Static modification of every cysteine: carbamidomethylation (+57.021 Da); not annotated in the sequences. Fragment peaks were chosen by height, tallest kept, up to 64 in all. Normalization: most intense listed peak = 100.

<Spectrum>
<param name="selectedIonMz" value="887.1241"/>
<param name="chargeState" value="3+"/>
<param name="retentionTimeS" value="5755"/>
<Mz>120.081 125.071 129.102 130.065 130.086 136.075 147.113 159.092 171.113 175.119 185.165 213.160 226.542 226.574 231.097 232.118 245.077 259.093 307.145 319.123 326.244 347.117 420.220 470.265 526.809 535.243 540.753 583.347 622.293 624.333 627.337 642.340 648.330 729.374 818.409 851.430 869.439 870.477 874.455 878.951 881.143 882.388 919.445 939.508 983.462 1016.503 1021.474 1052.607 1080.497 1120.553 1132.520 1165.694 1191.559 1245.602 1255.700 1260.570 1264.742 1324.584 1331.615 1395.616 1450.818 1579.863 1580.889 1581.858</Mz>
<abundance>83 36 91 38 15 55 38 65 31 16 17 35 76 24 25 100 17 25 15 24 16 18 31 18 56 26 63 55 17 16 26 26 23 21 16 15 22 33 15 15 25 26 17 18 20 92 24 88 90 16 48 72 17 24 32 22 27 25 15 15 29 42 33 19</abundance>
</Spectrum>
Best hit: CWILRPLLIVADEPTSM(ox)IDASSR
Probability correct: 99%
Not ruled out: -
Modifications: oxidation on M17
Calculated mass: 2658.3509 Da
Precursor mass error: -0.2 ppm
Bonds covered: 15 of 22
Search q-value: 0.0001
Protein match: ATPase component of various ABC-type transport systems with duplicated ATPase domain (Ferpe_0405, H9UAK2)
Location: 178-200
Neutral mass: 2658.350 Da
Order not shown by the fragments: C1-W2, I3-R5, P6-L7, S16-M17, A20-S22
Ions assigned: W immonium at 159.092 | y1 at 175.119 | a2 at 319.123 | internal LIV at 326.244 | b2 at 347.117 | y4 at 420.220 | b7++ at 470.265 | b8++ at 526.809 | y5 at 535.243 | y10++ at 540.753 | b9++ at 583.347 | y6 at 648.330 | b5 at 729.374 | y8 at 882.388 | y9-CH4SO at 919.445 | b7 at 939.508 | y9 at 983.462 | y10-CH4SO at 1016.503 | b8 at 1052.607 | y10 at 1080.497 | b9 at 1165.694 | y12-CH4SO at 1260.570 | b10 at 1264.742 | y12 at 1324.584 | y13-CH4SO at 1331.615 | y13 at 1395.616 | b12 at 1450.818 | b13 at 1579.863

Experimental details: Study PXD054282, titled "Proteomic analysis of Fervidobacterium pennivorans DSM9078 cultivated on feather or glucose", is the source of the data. The specimen is from Fervidobacterium pennivorans DSM 9078. Recorded for this sample: strain: DSM 9078; genome: CP003260. Enzymatic digestion was performed using trypsin. The instrument was Orbitrap Exploris 480.